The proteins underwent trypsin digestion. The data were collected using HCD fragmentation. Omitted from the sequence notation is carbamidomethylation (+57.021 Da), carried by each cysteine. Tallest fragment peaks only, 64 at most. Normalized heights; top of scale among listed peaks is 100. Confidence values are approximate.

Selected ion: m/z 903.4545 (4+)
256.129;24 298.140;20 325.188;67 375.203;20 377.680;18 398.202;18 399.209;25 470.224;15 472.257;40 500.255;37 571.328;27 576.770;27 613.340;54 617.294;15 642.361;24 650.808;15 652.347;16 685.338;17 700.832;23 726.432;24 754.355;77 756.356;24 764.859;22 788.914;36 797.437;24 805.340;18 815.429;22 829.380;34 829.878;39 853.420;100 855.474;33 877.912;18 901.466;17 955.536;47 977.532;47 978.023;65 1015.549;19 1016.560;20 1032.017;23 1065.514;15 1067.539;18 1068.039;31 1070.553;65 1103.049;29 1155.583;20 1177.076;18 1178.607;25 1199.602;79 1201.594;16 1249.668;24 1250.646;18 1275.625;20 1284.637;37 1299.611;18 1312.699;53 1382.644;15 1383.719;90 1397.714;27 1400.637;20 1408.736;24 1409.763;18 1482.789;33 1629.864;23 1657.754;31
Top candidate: PAETAFHVPSDFTQEPVQFVALEDTGAILTHSR, almost certain, 99%
PTMs: none; Theoretical neutral mass: 3609.7740 Da; Bonds covered: 22 of 32; Observed mass: 3609.789 Da; Order not fixed by the main ion series: P1-E3, T4-A5, P9-D11, V17-Q18, T25-A27, H31-R33
Ions assigned: 298.14 [b3], 325.19 [internal PVQ], 375.20 [internal VQF], 377.68 [b7(2+)], 399.21 [y3], 470.22 [b5], 472.26 [internal PVQF], 500.26 [y4], 571.33 [internal PVQFV], 576.77 [b11(2+)], 613.34 [y5], 617.29 [b6], 642.36 [internal PVQFVA], 700.83 [b13(2+)], 726.43 [y6], 754.36 [b7], 756.36 [b14-17(2+)], 764.86 [b14(2+)], 815.43 [y15(2+)], 829.38 [b15(2+)], 829.88 [b15(2+) 13C], 853.42 [b8], 877.91 [b16(2+)], 955.54 [y9], 977.53 [y18(2+)], 1070.55 [y10], 1199.60 [y11], 1299.61 [b12], 1312.70 [y12], 1382.64 [b13-18], 1383.72 [y13], 1400.64 [b13], 1482.79 [y14], 1629.86 [y15], 1657.75 [b15]